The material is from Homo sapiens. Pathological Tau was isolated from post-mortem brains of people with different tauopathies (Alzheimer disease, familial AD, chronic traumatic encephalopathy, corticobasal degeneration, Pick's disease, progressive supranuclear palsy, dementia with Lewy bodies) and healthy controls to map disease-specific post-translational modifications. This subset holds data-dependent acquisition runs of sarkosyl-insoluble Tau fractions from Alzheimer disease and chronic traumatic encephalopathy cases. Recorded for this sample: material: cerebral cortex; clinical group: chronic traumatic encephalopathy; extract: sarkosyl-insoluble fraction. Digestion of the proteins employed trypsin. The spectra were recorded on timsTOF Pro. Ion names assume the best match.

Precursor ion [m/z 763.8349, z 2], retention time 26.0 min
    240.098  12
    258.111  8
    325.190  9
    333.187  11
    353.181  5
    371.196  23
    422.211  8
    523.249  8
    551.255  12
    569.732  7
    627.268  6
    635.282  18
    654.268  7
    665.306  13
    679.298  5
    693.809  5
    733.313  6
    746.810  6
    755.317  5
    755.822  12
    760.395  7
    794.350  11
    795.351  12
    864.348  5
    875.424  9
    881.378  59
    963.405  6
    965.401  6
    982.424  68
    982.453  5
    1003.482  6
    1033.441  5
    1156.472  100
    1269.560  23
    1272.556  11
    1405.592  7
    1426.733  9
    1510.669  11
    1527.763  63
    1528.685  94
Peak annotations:
- 333.187: y3 +TGR
- 551.255: y5 +SM
- 665.306: y6 +N
- 794.350: y7 +E
- 881.378: y8 +S
- 982.424: y9 +T
- 1156.472: y10 +C(pam)
- 1269.560: y11 +L
- 635.282: y11++
- 258.111: b2 +EQ
- 371.196: b3 +L
- 733.313: b6 +C(pam)TS
- 864.348: y8-NH3
- 965.401: y9-NH3
- 569.732: y10-H2O++
- 240.098: b2-H2O
- 353.181: b3-H2O
- 755.317: prec-NH3++
Leading candidate: EQLC(pam)TSENSMTGR (99%)
Mods: propionamide on C4
Mass error: +3.4 ppm
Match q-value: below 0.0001
Protein: Aryl hydrocarbon receptor nuclear translocator 2 (ARNT2, Q9HBZ2)
Location: 197-209
Measured neutral mass: 1525.655 Da
Order not shown by the fragments: E1-Q2, S9-M10, T11-R13